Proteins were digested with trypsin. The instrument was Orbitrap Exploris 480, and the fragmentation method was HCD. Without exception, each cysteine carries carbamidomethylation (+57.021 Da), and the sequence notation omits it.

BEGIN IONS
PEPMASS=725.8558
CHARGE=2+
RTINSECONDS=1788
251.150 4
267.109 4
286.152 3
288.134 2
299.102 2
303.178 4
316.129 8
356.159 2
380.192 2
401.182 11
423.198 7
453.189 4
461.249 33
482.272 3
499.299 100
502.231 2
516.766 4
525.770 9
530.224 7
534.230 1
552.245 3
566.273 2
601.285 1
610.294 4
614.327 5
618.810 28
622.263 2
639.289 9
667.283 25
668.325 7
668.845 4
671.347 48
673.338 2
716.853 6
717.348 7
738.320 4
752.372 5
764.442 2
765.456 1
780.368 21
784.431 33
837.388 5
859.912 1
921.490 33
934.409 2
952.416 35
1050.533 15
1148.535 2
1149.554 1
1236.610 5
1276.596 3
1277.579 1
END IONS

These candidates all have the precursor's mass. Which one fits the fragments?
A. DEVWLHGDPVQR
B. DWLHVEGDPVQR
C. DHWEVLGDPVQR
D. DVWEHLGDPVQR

Best fit: D

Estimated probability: 0.99
Annotation:
- y4, 499.30
- y6, 671.35
- b8, 952.42
- y7, 784.43
- y8, 921.49
- y8++, 461.25
- y10++, 618.81
- b5, 667.28
- b6, 780.37
- y9, 1050.53
- b3, 401.18
- a5, 639.29
- y9++, 525.77
- WE internal, 316.13
- prec-NH3++, 717.35
- b4, 530.22
- HLGD internal, 423.20
- prec-H2O++, 716.85
- y10, 1236.61
- y5, 614.33
- a6, 752.37
- b7, 837.39
- WEH internal, 453.19
- y9-H2O++, 516.77
- HL internal, 251.15
- y10-NH3++, 610.29
- y2, 303.18
- EH internal, 267.11
- y2-NH3, 286.15
- y4-NH3, 482.27
- b11, 1276.60
- b10, 1148.54
- EHL internal, 380.19
- WEHL internal, 566.27
- b8-H2O, 934.41
- WE-CO internal, 288.13
- a4, 502.23